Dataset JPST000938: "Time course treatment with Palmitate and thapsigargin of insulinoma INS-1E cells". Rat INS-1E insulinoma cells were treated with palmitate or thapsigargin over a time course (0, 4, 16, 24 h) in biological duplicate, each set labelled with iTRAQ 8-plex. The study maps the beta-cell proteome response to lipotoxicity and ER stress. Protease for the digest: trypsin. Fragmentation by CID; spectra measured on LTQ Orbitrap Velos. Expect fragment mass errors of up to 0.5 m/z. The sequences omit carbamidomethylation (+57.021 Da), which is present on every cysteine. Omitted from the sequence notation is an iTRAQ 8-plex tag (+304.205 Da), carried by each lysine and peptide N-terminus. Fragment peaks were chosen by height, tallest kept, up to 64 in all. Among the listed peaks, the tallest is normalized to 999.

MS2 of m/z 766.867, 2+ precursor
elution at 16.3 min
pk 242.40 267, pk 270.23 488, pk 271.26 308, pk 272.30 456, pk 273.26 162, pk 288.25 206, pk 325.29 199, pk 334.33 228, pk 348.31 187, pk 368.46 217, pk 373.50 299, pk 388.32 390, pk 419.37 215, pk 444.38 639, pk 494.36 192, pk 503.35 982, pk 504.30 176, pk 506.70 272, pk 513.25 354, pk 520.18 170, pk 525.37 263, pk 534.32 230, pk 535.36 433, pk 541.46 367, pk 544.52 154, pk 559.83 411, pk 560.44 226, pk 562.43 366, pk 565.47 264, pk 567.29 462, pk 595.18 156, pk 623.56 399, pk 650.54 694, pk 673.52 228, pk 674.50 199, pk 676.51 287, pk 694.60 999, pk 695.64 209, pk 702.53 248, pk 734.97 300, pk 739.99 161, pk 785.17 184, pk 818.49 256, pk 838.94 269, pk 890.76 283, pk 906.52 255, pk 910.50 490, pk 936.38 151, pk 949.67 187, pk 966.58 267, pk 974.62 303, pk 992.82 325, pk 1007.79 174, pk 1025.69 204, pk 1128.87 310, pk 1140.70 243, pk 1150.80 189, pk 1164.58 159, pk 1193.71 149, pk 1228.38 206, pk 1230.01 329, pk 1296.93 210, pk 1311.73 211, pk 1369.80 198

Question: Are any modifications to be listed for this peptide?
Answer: Yes, the following: oxidation on M1.

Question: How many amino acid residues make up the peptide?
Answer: It has 9 residues.

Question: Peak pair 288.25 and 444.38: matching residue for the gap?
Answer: Gap of 156.13 observed, consistent with residue mass 156.10 for arginine (R).

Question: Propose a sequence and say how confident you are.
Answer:
1) M[Oxidation]DYEDDRLR | 0.99

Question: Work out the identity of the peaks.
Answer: y2 288.25; y3 444.38; y7 966.58; y8^2 541.46; b2 567.29; b5 974.62; b7^2 623.56; y2-18 270.23; a3 702.53

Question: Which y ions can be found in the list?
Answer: y2, y3, y7 and y8.

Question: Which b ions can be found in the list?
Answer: b2, b5 and b7.